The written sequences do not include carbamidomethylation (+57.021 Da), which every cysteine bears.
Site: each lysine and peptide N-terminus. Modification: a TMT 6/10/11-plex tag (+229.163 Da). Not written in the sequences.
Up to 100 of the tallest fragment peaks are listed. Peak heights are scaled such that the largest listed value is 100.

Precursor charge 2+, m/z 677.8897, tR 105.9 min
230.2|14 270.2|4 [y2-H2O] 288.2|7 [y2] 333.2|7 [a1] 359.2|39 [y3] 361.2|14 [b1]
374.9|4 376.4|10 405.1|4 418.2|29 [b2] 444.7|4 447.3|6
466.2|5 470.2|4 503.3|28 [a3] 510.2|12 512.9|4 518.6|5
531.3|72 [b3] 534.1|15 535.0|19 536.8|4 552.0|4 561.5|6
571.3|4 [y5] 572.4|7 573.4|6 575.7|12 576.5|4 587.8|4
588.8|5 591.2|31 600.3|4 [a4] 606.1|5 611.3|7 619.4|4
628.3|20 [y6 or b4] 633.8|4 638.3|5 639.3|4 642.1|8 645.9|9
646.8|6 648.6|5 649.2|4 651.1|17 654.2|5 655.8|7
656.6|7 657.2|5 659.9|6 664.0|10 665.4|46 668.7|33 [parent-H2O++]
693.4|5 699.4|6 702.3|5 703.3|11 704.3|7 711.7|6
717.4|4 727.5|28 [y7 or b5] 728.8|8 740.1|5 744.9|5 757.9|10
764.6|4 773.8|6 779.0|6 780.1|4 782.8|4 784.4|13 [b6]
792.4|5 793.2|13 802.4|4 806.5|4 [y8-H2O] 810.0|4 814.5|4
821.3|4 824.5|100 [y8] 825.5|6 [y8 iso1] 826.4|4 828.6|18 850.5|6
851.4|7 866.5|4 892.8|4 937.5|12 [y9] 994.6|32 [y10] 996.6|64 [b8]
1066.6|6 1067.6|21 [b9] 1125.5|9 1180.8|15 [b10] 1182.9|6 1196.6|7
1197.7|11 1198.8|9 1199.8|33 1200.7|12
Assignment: MGLPVGPDAIR
Match confidence: 99%
Modified residues: only the fixed ones; Chemical formula: C57[13C]4H104N15[15N]O16S; Calculated mass: 1353.7641 Da; Error: +0.5 ppm; Share of listed intensity explained: 47%; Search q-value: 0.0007; Taxon: Paratrimastix pyriformis; Order taken from the database: P4-G6, P7-D8

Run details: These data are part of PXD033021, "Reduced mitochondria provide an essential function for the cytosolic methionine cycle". Organism(s): Paratrimastix pyriformis. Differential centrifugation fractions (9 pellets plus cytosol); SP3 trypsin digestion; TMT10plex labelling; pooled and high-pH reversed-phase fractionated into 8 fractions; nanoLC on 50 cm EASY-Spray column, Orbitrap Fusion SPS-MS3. Sample conditions: material: cells; tmt channels: differential centrifugation subcellular fractions (LOPIT). The digest was prepared with trypsin. Spectra were recorded on Orbitrap Fusion using CID fragmentation. Fragment tolerance: 0.5 m/z.